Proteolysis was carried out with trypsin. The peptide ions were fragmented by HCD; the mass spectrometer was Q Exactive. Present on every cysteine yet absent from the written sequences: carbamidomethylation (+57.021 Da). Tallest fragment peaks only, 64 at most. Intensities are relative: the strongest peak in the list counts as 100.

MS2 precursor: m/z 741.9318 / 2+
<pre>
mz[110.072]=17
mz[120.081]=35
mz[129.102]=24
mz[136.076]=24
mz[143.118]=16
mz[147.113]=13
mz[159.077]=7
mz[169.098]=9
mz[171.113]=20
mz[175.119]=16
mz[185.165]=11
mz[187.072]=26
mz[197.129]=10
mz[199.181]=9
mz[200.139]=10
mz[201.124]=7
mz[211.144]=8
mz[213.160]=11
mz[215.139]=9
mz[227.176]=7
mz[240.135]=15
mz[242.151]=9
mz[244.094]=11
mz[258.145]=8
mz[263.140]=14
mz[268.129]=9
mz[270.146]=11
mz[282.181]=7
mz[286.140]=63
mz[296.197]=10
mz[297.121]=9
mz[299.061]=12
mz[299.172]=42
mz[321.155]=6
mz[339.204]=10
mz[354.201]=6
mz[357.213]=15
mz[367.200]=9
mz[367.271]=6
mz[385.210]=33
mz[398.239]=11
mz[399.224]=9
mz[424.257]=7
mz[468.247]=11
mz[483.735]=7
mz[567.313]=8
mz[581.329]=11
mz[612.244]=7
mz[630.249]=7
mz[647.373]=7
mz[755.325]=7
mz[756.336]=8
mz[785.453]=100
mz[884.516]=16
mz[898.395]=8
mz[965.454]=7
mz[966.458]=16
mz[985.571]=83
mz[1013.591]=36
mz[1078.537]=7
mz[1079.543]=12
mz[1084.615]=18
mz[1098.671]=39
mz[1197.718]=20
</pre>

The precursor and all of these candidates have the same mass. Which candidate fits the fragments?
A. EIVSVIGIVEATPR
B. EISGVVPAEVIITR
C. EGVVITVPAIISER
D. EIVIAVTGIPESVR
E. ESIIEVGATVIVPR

The peptide is EGVVITVPAIISER (C). Matching the b and y ions to the spectrum gives 2 for A, 1 for B, 8 for C, 1 for D and 1 for E.

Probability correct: 0.99
Marked peaks: 175.12 is y(1), 785.45 is y(7), 884.52 is y(8), 985.57 is y(9), 1197.72 is y(11), 187.07 is b(2), 286.14 is b(3), 385.21 is b(4), 268.13 is b(3)-H2O, 367.20 is b(4)-H2O, 581.33 is b(6)-H2O, 159.08 is a(2), 258.15 is a(3), 357.21 is a(4), 169.10 is int(PA), 185.17 is int(VI-CO), 197.13 is int(VP), 199.18 is int(II-CO), 201.12 is int(TV), 213.16 is int(VI), 215.14 is int(IT), 227.18 is int(II), 282.18 is int(PAI)